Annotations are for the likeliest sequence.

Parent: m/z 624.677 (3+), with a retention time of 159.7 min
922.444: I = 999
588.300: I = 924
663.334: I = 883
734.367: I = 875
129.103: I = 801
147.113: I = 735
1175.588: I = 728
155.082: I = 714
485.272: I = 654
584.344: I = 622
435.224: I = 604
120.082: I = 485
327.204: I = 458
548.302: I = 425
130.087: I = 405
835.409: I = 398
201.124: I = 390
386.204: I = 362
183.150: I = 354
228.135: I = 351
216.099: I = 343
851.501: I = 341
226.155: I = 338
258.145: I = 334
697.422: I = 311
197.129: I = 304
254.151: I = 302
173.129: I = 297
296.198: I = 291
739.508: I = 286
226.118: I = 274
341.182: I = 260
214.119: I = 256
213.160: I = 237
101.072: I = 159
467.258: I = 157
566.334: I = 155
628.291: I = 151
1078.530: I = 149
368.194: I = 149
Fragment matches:
147.11	y1
435.22	y4
548.30	y5
663.33	y6
734.37	y7
835.41	y8
922.44	y9
1078.53	y11
1175.59	y12
588.30	y12++
258.15	b3
386.20	b5
485.27	b6
584.34	b7
697.42	b8
851.50	b10
129.10	y1-H2O
130.09	y1-NH3
368.19	b5-H2O
467.26	b6-H2O
566.33	b7-H2O
155.08	internal-PG
173.13	internal-IS-CO
201.12	internal-IS
213.16	internal-VL
228.14	internal-GIG
254.15	internal-PGV
327.20	internal-GAVV
341.18	internal-PGVS
ID: SGIGAVVLPGVSTADISSNK
Confidence: 99%
Not ruled out: n/a
Modified residues: none; Chemical formula: C80H138N22O29; Monoisotopic mass: 1871.0000 Da; Share of listed intensity explained: 81%; Bonds covered: 14 of 19; Protein's organism: Homo sapiens; Measured neutral mass: 1871.009 Da

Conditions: Sample organism: Homo sapiens. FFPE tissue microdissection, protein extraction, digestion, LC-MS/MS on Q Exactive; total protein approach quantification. Conditions of this sample: material: colorectal tissue, microdissected cells (FFPE); clinical group: cancer. The protease used was trypsin. Ions fragmented via HCD.